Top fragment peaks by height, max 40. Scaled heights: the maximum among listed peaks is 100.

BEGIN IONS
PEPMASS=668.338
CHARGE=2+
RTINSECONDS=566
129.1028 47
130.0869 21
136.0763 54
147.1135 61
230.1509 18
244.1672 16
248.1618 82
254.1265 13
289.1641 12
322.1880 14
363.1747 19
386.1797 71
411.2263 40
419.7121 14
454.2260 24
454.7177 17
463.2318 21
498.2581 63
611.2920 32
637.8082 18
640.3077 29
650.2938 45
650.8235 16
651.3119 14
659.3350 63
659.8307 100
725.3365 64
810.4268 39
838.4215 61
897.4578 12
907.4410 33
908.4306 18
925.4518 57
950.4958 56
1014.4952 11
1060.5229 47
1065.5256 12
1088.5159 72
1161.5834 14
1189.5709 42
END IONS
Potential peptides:
1) NRDPQNLSYTK	0.99
PTMs: none
Chemical formula: C56H90N18O20
Monoisotopic mass: 1334.6579 Da
Intensity explained: 87%
Neutral mass: 1334.661 Da
Annotated peaks:
659.8307 precursor-NH3^2
248.1618 y2
1088.5159 b9
386.1797 b3
725.3365 b6
498.2581 y4
659.3350 precursor-H2O^2
838.4215 b7
147.1135 y1
925.4518 b8
950.4958 y8
136.0763 Imm-Y
129.1028 y1-H2O
1060.5229 a9
1189.5709 b10
411.2263 y3
810.4268 a7
907.4410 b8-H2O
611.2920 b5
454.2260 b8-H2O^2
463.2318 b8^2
130.0869 y1-NH3
363.1747 b6^2
908.4306 b8-NH3
230.1509 y2-H2O
454.7177 b8-NH3^2
419.7121 b7^2
254.1265 b2-NH3
1065.5256 y9
897.4578 a8

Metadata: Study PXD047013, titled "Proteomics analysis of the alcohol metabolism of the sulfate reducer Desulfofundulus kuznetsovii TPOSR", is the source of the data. Source organism: Desulfofundulus sp. TPOSR. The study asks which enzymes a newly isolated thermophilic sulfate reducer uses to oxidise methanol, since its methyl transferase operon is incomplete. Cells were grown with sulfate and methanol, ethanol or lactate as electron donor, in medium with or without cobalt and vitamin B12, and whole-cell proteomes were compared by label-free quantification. The sample: strain: TPOSR (DSM 110707); genome: GCF_011393055.1; material: cells; time: mid-exponential phase. Cleavage enzyme: trypsin. Measured on Orbitrap Exploris 480 (HCD).